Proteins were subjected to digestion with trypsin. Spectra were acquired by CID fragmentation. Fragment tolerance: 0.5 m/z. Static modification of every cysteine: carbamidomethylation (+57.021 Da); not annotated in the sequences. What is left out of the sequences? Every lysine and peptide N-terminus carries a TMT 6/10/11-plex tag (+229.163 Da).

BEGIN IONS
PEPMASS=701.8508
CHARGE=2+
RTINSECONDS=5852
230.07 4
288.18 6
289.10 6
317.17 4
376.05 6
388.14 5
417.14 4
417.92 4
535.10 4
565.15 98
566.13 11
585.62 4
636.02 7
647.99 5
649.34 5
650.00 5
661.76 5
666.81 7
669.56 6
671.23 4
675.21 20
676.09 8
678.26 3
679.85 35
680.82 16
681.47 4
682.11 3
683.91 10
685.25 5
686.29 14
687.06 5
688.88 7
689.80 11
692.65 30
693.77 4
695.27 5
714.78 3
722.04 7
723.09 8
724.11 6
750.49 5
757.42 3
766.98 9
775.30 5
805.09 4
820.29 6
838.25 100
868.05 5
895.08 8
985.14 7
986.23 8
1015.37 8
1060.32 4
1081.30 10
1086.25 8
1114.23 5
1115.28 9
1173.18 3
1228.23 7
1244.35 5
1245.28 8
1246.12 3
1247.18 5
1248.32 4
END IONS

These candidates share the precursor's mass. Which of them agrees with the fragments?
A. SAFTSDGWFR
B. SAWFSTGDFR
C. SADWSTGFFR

Answer: A (SAFTSDGWFR).

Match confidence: 99%
Fragment assignments: [(388.14, "b2"), (535.10, "b3"), (565.15, "y4"), (566.13, "y4 13C"), (636.02, "b4"), (679.85, "y5"), (680.82, "y5 13C"), (692.65, "p-H2O 2+"), (723.09, "b5"), (766.98, "y6"), (820.29, "b6-H2O"), (838.25, "b6"), (868.05, "y7"), (895.08, "b7"), (1015.37, "y8"), (1081.30, "b8"), (1086.25, "y9"), (1228.23, "b9")]